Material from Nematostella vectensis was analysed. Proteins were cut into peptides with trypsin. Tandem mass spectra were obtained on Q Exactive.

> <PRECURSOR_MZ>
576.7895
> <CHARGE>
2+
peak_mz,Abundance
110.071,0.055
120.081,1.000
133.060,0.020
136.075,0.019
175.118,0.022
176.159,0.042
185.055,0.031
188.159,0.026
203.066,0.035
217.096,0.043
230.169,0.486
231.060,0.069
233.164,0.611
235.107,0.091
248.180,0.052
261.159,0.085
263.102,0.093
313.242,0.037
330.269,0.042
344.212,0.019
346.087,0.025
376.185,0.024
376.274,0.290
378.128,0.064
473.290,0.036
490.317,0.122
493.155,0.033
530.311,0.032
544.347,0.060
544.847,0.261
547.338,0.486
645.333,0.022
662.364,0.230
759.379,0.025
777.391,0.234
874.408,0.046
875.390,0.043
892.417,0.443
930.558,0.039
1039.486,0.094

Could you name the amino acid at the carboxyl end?
Lysine, symbol K.

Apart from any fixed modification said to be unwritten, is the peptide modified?
Yes, specifically a TMT 6/10/11-plex tag on K8.

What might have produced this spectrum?
IFDDDGNK(tmt) - 99%

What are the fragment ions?
imm(F) at 120.081, int(DD-CO) at 203.066, intact tag at 230.169, int(DD) at 231.060, a(2) at 233.164, int(FD-CO) at 235.107, b(2) at 261.159, int(FD) at 263.102, int(DDD) at 346.087, b(3) at 376.185, y(1) at 376.274, int(FDD) at 378.128, y(2)-NH3 at 473.290, y(2) at 490.317, int(FDDD) at 493.155, y(3)-NH3 at 530.311, y(3) at 547.338, y(4)-NH3 at 645.333, y(4) at 662.364, y(5)-H2O at 759.379, y(5) at 777.391, y(6)-H2O at 874.408, y(6)-NH3 at 875.390, y(6) at 892.417, y(7) at 1039.486

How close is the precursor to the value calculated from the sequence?
Calculated m/z: 576.7904; error: -1.5 ppm.

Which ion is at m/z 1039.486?
It is y(7) at m/z 1039.486: the last 7 residues (FDDDGNK), charge 1+.

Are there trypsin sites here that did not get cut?
Zero missed sites.